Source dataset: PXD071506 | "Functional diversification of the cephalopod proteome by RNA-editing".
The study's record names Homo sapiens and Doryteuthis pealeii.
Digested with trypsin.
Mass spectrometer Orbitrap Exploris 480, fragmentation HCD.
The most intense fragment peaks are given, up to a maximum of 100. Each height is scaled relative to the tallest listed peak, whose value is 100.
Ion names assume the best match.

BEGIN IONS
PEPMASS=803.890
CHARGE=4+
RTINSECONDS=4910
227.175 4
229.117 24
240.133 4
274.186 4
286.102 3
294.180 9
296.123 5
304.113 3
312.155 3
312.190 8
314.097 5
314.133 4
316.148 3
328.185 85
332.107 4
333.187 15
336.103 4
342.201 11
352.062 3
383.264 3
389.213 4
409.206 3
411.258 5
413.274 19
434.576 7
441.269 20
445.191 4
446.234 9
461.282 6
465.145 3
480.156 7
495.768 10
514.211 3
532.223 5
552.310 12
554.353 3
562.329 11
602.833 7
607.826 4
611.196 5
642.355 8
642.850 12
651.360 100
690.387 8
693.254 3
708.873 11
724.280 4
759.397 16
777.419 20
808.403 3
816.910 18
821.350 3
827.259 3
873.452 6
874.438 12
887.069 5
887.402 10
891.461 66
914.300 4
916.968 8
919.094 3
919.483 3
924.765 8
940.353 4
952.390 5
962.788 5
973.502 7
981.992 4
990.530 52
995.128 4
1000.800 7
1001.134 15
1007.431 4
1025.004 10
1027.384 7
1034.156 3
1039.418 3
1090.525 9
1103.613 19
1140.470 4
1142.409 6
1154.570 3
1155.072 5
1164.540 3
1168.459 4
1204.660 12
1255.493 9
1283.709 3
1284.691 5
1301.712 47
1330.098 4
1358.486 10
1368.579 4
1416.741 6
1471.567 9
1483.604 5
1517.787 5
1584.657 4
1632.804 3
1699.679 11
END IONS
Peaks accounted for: 333.187 y_3 +GTR, 461.282 y_4 +K, 562.329 y_5 +T, 690.387 y_6 +Q, 777.419 y_7 +S, 389.213 y_7 2+, 891.461 y_8 +N, 446.234 y_8 2+, 990.530 y_9 +V, 495.768 y_9 2+, 1103.613 y_10 +L, 552.310 y_10 2+, 1204.660 y_11 +T, 602.833 y_11 2+, 1301.712 y_12 +P, 651.360 y_12 2+, 434.576 y_12 3+, 1416.741 y_13 +D, 708.873 y_13 2+, 1517.787 y_14 +T, 759.397 y_14 2+, 1632.804 y_15 +D, 816.910 y_15 2+, 873.452 y_16 2+ +L, 916.968 y_17 2+ +S, 1025.004 y_19 2+ +SE, 1090.525 y_20 2+ +M, 1154.570 y_21 2+ +K, 1330.098 y_23 2+ +C[Cysteinyl]E, 887.069 y_23 3+, 924.765 y_24 3+ +I, 1000.800 y_26 3+ +DI, 328.185 b_3 +LVD, 441.269 b_4 +I, 554.353 b_5 +I, 1164.540 b_9, 874.438 y_8-NH3, 973.502 y_9-NH3, 1283.709 y_12-H2O, 1284.691 y_12-NH3, 642.355 y_12-H2O 2+, 642.850 y_12-NH3 2+, 808.403 y_15-NH3 2+, 887.402 b_7-H2O, 413.274 a_4, 227.175 int II, 229.117 int DI, 286.102 int SES-H2O, 294.180 int PTL-H2O, 296.123 int TDP-H2O, 304.113 int SES, 312.190 int PTL, 314.097 int DTD-H2O, 314.133 int TDP, 316.148 int SLD, 332.107 int DTD, 336.103 int IC[Cysteinyl], 342.201 int DII, 352.062 int C[Cysteinyl]E, 411.258 int PTLV, 445.191 int ESLD, 465.145 int IC[Cysteinyl]E, 480.156 int C[Cysteinyl]EK, 611.196 int C[Cysteinyl]EKM, 1001.134 y_26 3+ isotope, 1155.072 y_21 2+ isotope
Peptide candidates: {"LVDIIC[Cysteinyl]EKMSESLDTDPTLVNSQTKGTR": 0.85}
Modifications: cysteinylation on C6; Molecular formula: C132H226N36O50S3; Monoisotopic mass: 3211.5411 Da; Explained intensity: 85%; Bond coverage: 22 of 27; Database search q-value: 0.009; Stretches of unproven order: L1-V2, C6-E7, S10-E11, G26-R28